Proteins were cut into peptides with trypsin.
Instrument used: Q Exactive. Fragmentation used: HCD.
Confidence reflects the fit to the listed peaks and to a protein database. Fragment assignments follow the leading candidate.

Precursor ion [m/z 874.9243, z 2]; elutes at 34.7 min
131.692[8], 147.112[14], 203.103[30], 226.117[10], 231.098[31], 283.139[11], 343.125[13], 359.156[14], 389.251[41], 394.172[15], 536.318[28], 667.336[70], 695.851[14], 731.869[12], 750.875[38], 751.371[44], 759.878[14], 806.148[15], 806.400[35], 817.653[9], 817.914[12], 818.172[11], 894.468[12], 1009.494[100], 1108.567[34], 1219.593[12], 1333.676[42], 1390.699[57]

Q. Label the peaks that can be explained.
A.
147.112,y1
389.251,y2
536.318,y3
894.468,y6
1009.494,y7
1108.567,y8
1333.676,y10
667.336,y10++
1390.699,y11
695.851,y11++
759.878,y12++
231.098,b2
359.156,b3
1219.593,y9-NH3
750.875,y12-H2O++
751.371,y12-NH3++
203.103,a2
226.117,internal PQ
283.139,internal QGP

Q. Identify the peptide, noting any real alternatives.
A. TEQGPQVDETQFK(gg)K [98%]

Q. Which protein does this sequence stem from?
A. Aldehyde dehydrogenase, mitochondrial (Aldh2, P47738), residues 358 to 371.